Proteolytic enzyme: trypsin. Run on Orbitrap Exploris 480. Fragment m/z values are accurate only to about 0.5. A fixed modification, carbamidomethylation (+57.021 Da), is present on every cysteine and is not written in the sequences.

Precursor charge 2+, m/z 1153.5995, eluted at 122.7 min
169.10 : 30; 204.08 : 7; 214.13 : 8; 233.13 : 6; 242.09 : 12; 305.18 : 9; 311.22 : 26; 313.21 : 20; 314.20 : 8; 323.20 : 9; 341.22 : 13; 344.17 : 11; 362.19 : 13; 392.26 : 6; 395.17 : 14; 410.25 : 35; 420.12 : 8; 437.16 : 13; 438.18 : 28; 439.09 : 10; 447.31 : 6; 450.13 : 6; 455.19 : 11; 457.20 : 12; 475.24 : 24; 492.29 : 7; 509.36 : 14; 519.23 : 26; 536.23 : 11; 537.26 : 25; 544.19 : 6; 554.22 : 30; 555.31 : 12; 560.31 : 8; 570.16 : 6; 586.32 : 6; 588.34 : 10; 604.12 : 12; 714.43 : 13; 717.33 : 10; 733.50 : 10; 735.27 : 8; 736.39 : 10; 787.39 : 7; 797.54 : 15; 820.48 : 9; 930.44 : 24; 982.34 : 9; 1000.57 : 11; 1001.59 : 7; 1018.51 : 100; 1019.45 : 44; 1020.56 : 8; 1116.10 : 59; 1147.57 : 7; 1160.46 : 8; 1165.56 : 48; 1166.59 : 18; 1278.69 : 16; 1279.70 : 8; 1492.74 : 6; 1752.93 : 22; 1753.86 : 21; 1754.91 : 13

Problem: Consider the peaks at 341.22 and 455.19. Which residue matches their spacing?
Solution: The spacing comes out at 113.97. That corresponds to asparagine (N), residue mass 114.04.

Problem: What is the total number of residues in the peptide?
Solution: Residue count: 22.

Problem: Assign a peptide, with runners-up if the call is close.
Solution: SGPVNVPYTLLFPTSEEGLTGK - firm, 98%

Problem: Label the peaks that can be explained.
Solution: y2 (204.08) | a3 (214.13) | b3 (242.09) | y3 (305.18) | a4 (313.21) | b4-H2O (323.20) | b4 (341.22) | b5-H2O (437.16) | b5-NH3 (438.18) | b5-NH3 isotope (439.09) | b5 (455.19) | y5-H2O (457.20) | y5 (475.24) | b6-H2O (536.23) | b6-NH3 (537.26) | b6 (554.22) | b6 isotope (555.31) | y6-H2O (586.32) | y7 (733.50) | y8 (820.48) | a10 (1000.57) | y10 (1018.51) | y10 isotope (1019.45) | y11-H2O (1147.57) | y11 (1165.56) | y11 isotope (1166.59) | y12 (1278.69) | y12 isotope (1279.70) | y14 (1492.74) | y16 (1752.93) | y16 isotope (1753.86)